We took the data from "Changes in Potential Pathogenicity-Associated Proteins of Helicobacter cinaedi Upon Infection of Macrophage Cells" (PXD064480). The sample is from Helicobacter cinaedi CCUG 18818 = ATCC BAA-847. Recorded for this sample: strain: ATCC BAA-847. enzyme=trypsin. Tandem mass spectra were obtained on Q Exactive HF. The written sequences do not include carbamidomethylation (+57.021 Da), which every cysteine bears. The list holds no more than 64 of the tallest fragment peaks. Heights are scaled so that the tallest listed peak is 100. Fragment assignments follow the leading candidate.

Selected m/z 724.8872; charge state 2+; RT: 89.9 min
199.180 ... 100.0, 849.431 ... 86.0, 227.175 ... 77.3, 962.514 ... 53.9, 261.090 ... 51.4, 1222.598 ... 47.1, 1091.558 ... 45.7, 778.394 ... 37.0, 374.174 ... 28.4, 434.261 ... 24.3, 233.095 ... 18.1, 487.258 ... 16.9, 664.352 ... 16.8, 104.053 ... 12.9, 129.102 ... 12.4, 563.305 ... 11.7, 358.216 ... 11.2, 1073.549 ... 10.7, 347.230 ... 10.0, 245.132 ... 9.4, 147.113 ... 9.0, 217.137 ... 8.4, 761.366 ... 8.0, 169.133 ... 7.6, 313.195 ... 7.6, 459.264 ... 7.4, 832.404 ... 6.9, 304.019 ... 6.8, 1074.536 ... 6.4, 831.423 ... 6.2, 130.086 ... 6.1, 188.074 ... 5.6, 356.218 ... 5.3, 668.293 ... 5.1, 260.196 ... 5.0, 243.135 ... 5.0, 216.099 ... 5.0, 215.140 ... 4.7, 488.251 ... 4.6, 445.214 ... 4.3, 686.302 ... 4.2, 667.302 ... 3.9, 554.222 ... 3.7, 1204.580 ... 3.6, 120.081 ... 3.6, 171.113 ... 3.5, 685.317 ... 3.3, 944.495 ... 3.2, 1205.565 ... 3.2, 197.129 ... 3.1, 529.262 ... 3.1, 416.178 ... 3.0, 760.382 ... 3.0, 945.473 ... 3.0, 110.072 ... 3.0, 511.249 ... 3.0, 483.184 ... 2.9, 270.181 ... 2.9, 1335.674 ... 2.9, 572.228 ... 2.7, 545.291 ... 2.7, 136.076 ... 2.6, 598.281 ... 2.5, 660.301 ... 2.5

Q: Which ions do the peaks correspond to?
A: M immonium at 104.05 | y_1-18 at 129.10 | y_1-17 at 130.09 | y_1 at 147.11 | a_2 at 199.18 | int EI-28 at 215.14 | int NT at 216.10 | int LM-28 at 217.14 | b_2 at 227.18 | int ME-28 at 233.10 | int EI at 243.14 | int LM at 245.13 | y_2 at 260.20 | int ME at 261.09 | y_3 at 347.23 | b_3 at 358.22 | int LME at 374.17 | int ANTE at 416.18 | y_4 at 434.26 | int MEIA at 445.21 | a_4 at 459.26 | b_4 at 487.26 | y_5-18 at 545.29 | y_5 at 563.31 | y_6 at 664.35 | y_7-18 at 760.38 | y_7-17 at 761.37 | y_7 at 778.39 | y_8-18 at 831.42 | y_8-17 at 832.40 | y_8 at 849.43 | y_9 at 962.51 | y_10-18 at 1073.55 | y_10-17 at 1074.54 | y_10 at 1091.56 | y_11-18 at 1204.58 | y_11-17 at 1205.57 | y_11 at 1222.60 | y_12 at 1335.67

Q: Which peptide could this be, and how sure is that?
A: LLMEIANTESSIK
Reliability: high

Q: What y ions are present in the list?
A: y1, y2, y3, y4, y5, y6, y7, y8, y9, y10, y11 and y12.

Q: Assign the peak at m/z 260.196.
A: Peak at m/z 260.196, assigned y_2: the last 2 residues (IK), charge 1+.

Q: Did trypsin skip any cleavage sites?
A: None were missed.

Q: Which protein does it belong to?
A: BsaWI restriction endonuclease type 2 domain-containing protein (HCBAA847_0387, A0AAI8QGD8), residues 170 to 182.